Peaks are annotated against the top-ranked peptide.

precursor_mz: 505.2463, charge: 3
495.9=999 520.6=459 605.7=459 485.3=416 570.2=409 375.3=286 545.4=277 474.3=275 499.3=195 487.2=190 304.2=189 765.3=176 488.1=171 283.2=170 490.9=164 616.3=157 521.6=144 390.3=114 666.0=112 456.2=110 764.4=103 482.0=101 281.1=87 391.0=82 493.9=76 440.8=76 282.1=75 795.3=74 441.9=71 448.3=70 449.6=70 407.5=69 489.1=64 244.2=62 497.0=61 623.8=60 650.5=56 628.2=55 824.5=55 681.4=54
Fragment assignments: 304.2 (y2), 375.3 (y3), 440.8 (b9-H2O++), 456.2 (y4-H2O), 474.3 (y4), 485.3 (b10++), 499.3 (p-H2O+++), 520.6 (b11++), 545.4 (y5), 570.2 (b12++), 605.7 (b13++), 616.3 (y6)
Likeliest peptide: NGPNEGESLAAVAER [0.90]
Formula: C61H100N20O25 | Calculated monoisotopic mass: 1512.7168 Da | Explained intensity: 48% | Bond coverage: 5 of 14 | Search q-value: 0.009 | Species: Butyrivibrio fibrisolvens | Measured neutral mass: 1512.717 Da | Residues the ladder does not order: N1-L9, E14-R15

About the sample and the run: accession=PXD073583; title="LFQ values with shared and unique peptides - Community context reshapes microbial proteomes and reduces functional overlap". Conditions of this sample: medium: YCFA medium. Protease: trypsin. The technique used to fragment the peptides was CID. Fragment m/z values are accurate only to about 0.5.